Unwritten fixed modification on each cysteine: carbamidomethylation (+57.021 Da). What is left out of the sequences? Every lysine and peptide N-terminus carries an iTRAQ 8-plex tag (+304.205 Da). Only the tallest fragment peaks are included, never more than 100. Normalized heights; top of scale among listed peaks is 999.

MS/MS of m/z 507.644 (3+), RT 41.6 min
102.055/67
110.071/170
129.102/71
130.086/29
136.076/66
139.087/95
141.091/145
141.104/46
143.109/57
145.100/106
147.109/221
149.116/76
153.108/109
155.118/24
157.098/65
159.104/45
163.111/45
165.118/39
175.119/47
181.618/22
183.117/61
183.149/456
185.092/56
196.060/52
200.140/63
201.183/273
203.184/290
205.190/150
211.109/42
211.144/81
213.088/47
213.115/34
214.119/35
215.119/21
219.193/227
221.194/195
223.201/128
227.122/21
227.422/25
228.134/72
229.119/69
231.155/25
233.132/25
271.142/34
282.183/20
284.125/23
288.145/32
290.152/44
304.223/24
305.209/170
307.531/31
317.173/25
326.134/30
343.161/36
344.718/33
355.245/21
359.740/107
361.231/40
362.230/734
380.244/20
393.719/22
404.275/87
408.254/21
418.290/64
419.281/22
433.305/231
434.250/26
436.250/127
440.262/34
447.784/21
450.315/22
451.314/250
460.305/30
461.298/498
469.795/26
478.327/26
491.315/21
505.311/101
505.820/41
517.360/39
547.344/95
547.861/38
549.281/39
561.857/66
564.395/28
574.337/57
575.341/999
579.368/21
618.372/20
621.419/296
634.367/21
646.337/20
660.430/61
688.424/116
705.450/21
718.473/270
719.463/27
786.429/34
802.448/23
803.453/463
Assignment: GVNLDPLGK
Confidence in the match: 99%
Lower-ranked matches: -
Modifications: only the fixed ones | Molecular formula: C54[13C]14H117N17[15N]2O19 | Calculated monoisotopic mass: 1519.9184 Da | Explained intensity: 53% | Backbone bonds with an ion: 7 of 8 | Stretches of unproven order: L7-G8
Interpreted peaks:
- y1 +K, 451.314
- y3 +LG, 621.419
- y4 +P, 718.473
- y4++, 359.740
- b1 +G, 362.230
- b2 +V, 461.298
- b3 +N, 575.341
- b4 +L, 688.424
- b5 +D, 803.453
- y2-NH3, 491.315
- y5-H2O++, 408.254
- b5-NH3, 786.429
- a2, 433.305
- a3, 547.344
- a4, 660.430
- PL-CO internal, 183.149
- DP-CO internal, 185.092
- PL internal, 211.144
- DP internal, 213.088
- VN internal, 214.119
- NL internal, 228.134
- LD internal, 229.119
- NLD internal, 343.161
- intact tag, 305.209

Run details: Origin (species): Capra hircus. The sample: strain: Anhui white goat; material: ovary; itraq mix: prepubertal and pubertal ovaries. Cleaved with trypsin. The mass spectrometer used for acquisition was Q Exactive HF.